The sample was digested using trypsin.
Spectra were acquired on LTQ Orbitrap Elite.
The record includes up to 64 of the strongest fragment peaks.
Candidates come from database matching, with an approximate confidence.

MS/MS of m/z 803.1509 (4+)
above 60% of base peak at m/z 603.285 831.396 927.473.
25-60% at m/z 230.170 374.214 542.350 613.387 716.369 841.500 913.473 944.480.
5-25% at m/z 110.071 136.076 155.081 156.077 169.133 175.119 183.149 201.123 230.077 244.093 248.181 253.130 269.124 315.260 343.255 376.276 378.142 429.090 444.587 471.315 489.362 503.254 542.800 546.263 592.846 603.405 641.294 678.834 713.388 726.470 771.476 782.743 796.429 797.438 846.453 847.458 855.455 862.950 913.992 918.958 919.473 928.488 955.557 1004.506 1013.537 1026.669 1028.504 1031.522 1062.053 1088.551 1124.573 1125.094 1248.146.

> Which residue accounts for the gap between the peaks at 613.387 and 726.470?
Gap 113.083: leucine or isoleucine (L/I), residue mass 113.084.

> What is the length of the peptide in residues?
31 residues long.

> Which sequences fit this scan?
(tmt)-LQAALDNEAGGRPAMEPGNGSLDLGGDAAGR [high, 99%]

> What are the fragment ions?
- internal-PG, 155.08
- y1, 175.12
- internal-SL, 201.12
- internal-DN, 230.08
- whole tag, 230.17
- internal-NE, 244.09
- internal-PGN, 269.12
- a1, 315.26
- b1, 343.26
- y4, 374.21
- b2, 471.32
- b3, 542.35
- y6, 546.26
- y7, 603.29
- b4, 613.39
- y15++, 678.83
- b12++, 713.39
- y8, 716.37
- b5, 726.47
- b14++, 797.44
- y9, 831.40
- b6, 841.50
- b15++, 862.95
- b16-NH3++, 918.96
- b16++, 927.47
- y10, 944.48
- b18++, 1004.51

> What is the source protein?
Heterogeneous nuclear ribonucleoprotein U (Hnrnpu, Q6IMY8), residues 38 to 68.

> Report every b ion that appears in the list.
b1, b2, b3, b4, b5, b6, b12, b14, b15, b16 and b18.